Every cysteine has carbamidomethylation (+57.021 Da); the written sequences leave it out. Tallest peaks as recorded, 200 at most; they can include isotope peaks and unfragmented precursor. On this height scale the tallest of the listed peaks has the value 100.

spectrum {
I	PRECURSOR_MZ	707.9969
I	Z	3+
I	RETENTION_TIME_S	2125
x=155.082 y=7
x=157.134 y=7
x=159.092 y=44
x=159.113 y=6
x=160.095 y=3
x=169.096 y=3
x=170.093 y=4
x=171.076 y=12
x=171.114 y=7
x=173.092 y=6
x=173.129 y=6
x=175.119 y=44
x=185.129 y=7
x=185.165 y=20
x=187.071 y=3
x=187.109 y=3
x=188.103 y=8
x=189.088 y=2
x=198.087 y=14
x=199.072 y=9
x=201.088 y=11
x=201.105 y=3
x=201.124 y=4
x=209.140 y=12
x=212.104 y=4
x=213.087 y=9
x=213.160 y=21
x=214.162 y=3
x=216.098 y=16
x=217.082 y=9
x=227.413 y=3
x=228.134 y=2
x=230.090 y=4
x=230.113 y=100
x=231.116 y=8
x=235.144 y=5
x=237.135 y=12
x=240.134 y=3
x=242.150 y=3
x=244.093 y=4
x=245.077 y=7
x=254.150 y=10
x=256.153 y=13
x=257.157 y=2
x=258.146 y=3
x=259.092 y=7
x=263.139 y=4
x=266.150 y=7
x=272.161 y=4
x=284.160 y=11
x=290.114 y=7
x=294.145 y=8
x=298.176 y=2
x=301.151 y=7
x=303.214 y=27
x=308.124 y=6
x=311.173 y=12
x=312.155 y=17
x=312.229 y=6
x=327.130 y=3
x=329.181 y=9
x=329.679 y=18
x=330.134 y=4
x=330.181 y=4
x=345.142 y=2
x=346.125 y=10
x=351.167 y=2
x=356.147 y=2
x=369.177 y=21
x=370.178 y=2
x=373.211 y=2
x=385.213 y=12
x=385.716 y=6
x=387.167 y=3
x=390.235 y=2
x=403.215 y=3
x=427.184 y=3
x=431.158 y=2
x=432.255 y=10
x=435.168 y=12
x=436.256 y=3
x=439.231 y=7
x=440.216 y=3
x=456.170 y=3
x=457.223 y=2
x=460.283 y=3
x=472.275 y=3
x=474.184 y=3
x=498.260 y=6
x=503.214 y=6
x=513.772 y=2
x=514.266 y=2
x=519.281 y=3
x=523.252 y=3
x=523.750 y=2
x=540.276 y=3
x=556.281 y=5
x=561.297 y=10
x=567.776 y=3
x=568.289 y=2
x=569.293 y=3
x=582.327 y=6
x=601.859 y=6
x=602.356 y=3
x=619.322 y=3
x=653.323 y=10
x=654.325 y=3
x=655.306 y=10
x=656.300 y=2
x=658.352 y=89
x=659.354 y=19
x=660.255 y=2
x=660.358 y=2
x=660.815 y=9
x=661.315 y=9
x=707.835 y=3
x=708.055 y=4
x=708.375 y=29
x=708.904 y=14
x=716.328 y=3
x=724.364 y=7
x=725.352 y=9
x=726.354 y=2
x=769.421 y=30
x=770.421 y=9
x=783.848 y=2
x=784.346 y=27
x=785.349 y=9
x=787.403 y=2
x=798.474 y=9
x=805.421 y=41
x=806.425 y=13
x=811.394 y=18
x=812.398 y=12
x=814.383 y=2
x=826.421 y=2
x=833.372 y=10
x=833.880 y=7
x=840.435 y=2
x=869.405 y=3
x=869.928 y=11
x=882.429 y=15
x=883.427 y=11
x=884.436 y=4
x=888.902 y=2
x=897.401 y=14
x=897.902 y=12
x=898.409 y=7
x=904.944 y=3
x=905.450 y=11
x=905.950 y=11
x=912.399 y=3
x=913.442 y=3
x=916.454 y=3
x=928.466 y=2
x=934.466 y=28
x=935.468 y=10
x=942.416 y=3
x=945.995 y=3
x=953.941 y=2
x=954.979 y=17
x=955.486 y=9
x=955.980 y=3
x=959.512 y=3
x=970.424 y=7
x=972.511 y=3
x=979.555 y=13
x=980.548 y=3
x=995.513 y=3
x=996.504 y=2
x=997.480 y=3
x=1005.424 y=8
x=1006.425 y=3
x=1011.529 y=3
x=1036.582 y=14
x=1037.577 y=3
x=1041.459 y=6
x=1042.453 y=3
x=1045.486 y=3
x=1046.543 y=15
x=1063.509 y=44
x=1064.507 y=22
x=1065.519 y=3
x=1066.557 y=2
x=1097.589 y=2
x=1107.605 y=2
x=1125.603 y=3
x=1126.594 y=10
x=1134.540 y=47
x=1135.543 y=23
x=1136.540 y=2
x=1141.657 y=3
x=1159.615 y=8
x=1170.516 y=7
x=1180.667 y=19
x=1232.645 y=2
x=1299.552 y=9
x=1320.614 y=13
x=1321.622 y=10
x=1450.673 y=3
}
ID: QSIGATDEWAEEFPEEKR, 99%
Modified residues: none
Matched intensity: 58%
Bond coverage: 13 of 17
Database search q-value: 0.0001
Protein: TIGR04551 family protein (MXAN_5931, Q1CZV5)
Protein positions: 150-167
Taxon: Myxococcus xanthus
Neutral mass: 2120.969 Da
Identified fragments:
mz,ion
155.08,AT-18 internal
159.09,immonium W
160.10,immonium W M+1
171.11,IG internal
173.09,AT internal
173.13,SI-28 internal
175.12,y1
188.10,a2
189.09,TD-28 internal
198.09,b2-18
199.07,b2-17
201.09,AE internal
201.12,SI internal
212.10,GAT-18 internal
216.10,b2
217.08,TD internal
230.11,GAT internal
231.12,GAT internal M+1
240.13,EK-18 internal
242.15,IGA internal
245.08,DE internal
258.15,EK internal
259.09,EE internal
303.21,y2
311.17,b3-18
312.16,b3-17
329.18,b3
329.68,y5^2
330.18,y5^2 M+1
345.14,GATD internal
346.13,TDE internal
356.15,PEE internal
369.18,b4-17
370.18,b4-17 M+1
387.17,EWA internal
403.22,y6^2
431.16,DEW internal
432.26,y3
439.23,b5-18
440.22,b5-17
503.21,EEFP internal
523.25,y8-18^2
523.75,y8-18^2 M+1
540.28,b6-18
561.30,y4
567.78,y9^2
655.31,b7-18
658.35,y5
659.35,y5 M+1
660.36,y5 M+2
660.82,y10^2
661.32,y10^2 M+1
716.33,y11-18^2
784.35,b8-18
785.35,b8-18 M+1
787.40,y6-18
805.42,y6
806.43,y6 M+1
833.37,y13^2
833.88,y13^2 M+1
897.40,y15^2
897.90,y15^2 M+1
898.41,y15^2 M+2
916.45,y7-18
934.47,y7
935.47,y7 M+1
953.94,y16^2
970.42,b9-18
1041.46,b10-18
1042.45,b10-18 M+1
1045.49,y8-18
1063.51,y8
1064.51,y8 M+1
1065.52,y8 M+2
1134.54,y9
1135.54,y9 M+1
1136.54,y9 M+2
1170.52,b11-18
1299.55,b12-18
1320.61,y10
1321.62,y10 M+1

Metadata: The sample was obtained from Myxococcus xanthus DK 1622. Recorded for this sample: strain: DK1622 derivative. The protein sample was treated with trypsin for digestion. The instrument used was Q Exactive.